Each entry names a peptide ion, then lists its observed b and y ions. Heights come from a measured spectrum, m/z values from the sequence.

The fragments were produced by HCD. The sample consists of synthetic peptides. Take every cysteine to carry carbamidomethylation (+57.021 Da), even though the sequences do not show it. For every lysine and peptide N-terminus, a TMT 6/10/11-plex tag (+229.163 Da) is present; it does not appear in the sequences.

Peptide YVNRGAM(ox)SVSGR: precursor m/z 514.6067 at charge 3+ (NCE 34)
175.119 818 y1
232.140 91 y2
319.172 363 y3
326.658 182 y6²⁺
381.727 726 b4²⁺
393.234 272 b1
418.241 636 y4
445.756 182 b6²⁺
492.302 363 b2
505.273 999 y5
519.274 182 b7²⁺
562.790 272 b8²⁺
575.293 182 y11²⁺
606.345 182 b3
612.324 363 b9²⁺
655.840 363 b10²⁺
684.351 363 b11²⁺
780.367 182 y8

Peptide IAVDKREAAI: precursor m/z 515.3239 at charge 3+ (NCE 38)
132.102 60 y1
203.139 50 y2
343.254 110 b1
414.291 140 b2
458.793 999 y6²⁺
493.326 70 b5²⁺
513.360 60 b3
516.306 10 y7²⁺
559.320 10 y5
565.840 10 y8²⁺
601.359 130 y9²⁺
628.387 509 b4

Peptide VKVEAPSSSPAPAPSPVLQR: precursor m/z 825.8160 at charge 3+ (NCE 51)
175.119 549 y1
303.178 140 y2
306.695 70 y5²⁺
329.239 500 b1
343.752 380 b2²⁺
393.286 210 b3²⁺
416.262 220 y3
457.807 999 b4²⁺
493.326 340 b5²⁺
515.330 110 y4
541.852 130 b6²⁺
585.368 150 b7²⁺
612.383 380 y5
628.884 40 b8²⁺
672.400 30 b9²⁺
686.497 569 b2
699.415 180 y6
785.565 180 b3
796.468 320 y7
867.505 110 y8
914.608 350 b4
964.557 180 y9
985.645 130 b5
1035.595 40 y10
1132.647 50 y11
1169.729 10 b7

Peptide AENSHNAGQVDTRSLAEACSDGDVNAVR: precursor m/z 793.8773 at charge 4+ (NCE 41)
175.119 417 y1
274.187 38 y2
301.207 114 b1
345.224 63 y3
384.696 443 b5²⁺
430.250 240 b2
441.717 670 b6²⁺
459.267 126 y4
477.236 177 b7²⁺
505.746 202 b8²⁺
544.293 544 b3
558.336 696 y5
569.776 101 b9²⁺
619.310 51 b10²⁺
631.325 999 b4
673.363 63 y6
676.823 63 b11²⁺
730.384 607 y7
768.384 126 b5
845.411 152 y8
860.408 25 y16²⁺
882.427 25 b6
910.931 354 y17²⁺
932.443 228 y9
968.445 38 y18²⁺
1005.496 51 b17²⁺
1017.979 38 y19²⁺
1092.474 114 y10
1110.519 63 y21²⁺
1138.544 25 b9
1146.038 51 y22²⁺
1163.511 126 y11
1203.059 63 y23²⁺
1271.589 25 y24²⁺
1292.554 38 y12

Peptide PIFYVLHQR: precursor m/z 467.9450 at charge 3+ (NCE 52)
175.119 380 y1
220.622 100 y3²⁺
303.178 210 y2
327.223 90 b1
440.236 190 y3
440.307 999 b2
553.320 130 y4
587.375 380 b3
652.389 40 y5
750.439 40 b4

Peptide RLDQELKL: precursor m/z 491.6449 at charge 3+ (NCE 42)
132.102 70 y1
193.639 110 b1²⁺
307.695 999 b3²⁺
371.724 50 b4²⁺
436.245 280 b5²⁺
487.790 10 y6²⁺
489.360 380 y2
492.787 60 b6²⁺
499.355 60 b2
602.444 140 y3
614.382 230 b3
731.486 60 y4
742.441 30 b4
859.545 80 y5
871.484 130 b5
984.568 60 b6

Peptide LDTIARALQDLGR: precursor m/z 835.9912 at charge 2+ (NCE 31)
175.119 240 y1
232.140 50 y2
343.254 280 b1
345.224 999 y3
450.279 20 b6²⁺
458.281 240 b2
460.251 40 y4
556.830 10 y10²⁺
559.329 50 b3
588.310 20 y5
606.369 20 b9²⁺
607.354 579 y11²⁺
663.883 220 b10²⁺
664.868 60 y12²⁺
672.413 60 b4
701.394 30 y6
720.425 30 b11²⁺
743.450 50 b5
748.935 90 b12²⁺
772.431 70 y7

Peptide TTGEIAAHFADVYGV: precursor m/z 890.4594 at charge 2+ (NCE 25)
331.218 10 b1
338.171 30 y3
437.239 20 y4
505.777 210 b8²⁺
579.311 210 b9²⁺
614.830 230 b10²⁺
618.330 40 b4
623.304 20 y6
672.343 999 b11²⁺
721.878 879 b12²⁺
731.414 40 b5
770.372 30 y7
802.451 70 b6
803.409 430 b13²⁺
831.920 220 b14²⁺
873.488 200 b7
907.431 50 y8
1010.547 100 b8
1157.615 20 b9
1228.652 20 b10
1343.679 10 b11

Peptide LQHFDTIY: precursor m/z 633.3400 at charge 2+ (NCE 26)
182.081 23 y1
295.165 45 y2
378.224 79 b4²⁺
435.737 431 b5²⁺
471.313 57 b2
486.261 999 b6²⁺
542.803 272 b7²⁺
608.372 170 b3
755.440 79 b4
795.367 11 y6
870.467 114 b5
971.515 114 b6
1084.599 23 b7

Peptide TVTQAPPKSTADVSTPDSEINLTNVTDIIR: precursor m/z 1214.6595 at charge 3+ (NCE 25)
175.119 94 y1
331.218 62 b1
401.287 187 y3
430.286 94 b2
531.334 62 b3
617.362 31 y5
641.400 62 b8²⁺
659.393 62 b4
730.430 437 b5
735.440 62 b10²⁺
770.959 94 b11²⁺
828.472 999 b12²⁺
830.473 62 y7
850.447 94 y15²⁺
878.006 375 b13²⁺
900.971 31 y16²⁺
921.522 187 b14²⁺
931.521 62 y8
972.046 593 b15²⁺
1078.086 562 b17²⁺
1158.648 94 y10
1186.123 94 b19²⁺
1242.665 156 b20²⁺
1271.732 62 y11
1299.687 62 b21²⁺
1356.229 62 b22²⁺
1456.774 219 y25²⁺
1487.806 187 y13
1513.308 62 b25²⁺
1606.846 62 y28²⁺
1699.886 156 y15
1987.034 62 y18